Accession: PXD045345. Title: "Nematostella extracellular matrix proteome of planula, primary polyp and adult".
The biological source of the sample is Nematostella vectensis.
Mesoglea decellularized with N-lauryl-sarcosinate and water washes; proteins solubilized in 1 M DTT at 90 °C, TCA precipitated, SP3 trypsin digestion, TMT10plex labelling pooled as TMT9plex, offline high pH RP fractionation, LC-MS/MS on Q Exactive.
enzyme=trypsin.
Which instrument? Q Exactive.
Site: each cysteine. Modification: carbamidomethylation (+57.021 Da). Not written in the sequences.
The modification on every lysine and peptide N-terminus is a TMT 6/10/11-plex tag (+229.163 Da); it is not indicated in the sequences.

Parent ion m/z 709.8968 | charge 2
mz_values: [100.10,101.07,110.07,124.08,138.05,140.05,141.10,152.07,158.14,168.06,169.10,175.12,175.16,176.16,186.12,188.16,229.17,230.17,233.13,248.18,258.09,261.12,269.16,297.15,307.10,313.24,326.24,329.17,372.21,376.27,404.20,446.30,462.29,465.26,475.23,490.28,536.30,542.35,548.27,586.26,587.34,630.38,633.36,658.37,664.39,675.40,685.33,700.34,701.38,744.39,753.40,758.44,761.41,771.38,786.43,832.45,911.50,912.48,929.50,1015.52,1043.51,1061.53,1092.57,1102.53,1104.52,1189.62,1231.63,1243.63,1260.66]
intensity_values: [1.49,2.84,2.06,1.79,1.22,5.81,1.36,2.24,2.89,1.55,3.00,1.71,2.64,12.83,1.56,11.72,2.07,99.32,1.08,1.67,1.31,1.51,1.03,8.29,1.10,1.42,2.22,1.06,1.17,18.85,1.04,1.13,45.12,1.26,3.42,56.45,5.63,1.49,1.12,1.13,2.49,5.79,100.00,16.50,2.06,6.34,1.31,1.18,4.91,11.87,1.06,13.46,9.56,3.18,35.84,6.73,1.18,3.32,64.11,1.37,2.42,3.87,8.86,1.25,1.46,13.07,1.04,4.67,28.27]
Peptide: PYPAQPCK, very high, 99%
Mass error: -0.2 ppm
Explained intensity: 79%
Bonds covered: 7 of 7
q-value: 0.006
Protein match: Uncharacterized protein (NEMVEDRAFT_v1g210724, A7SDT8)
Species: Nematostella vectensis
Annotated peaks: 376.27 [y1], 536.30 [y2], 633.36 [y3], 761.41 [y4], 832.45 [y5], 929.50 [y6], 465.26 [y6^2], 1092.57 [y7], 490.28 [b2], 587.34 [b3], 658.37 [b4], 786.43 [b5], 1043.51 [b7], 744.39 [y4-NH3], 912.48 [y6-NH3], 462.29 [a2], 630.38 [a4], 758.44 [a5], 1015.52 [a7], 701.38 [parent-NH3^2], 141.10 [internal PA-CO], 169.10 [internal PA], 233.13 [internal YP-CO], 258.09 [internal PC], 261.12 [internal YP], 297.15 [internal PAQ], 101.07 [immonium Q], 230.17 [tag ion]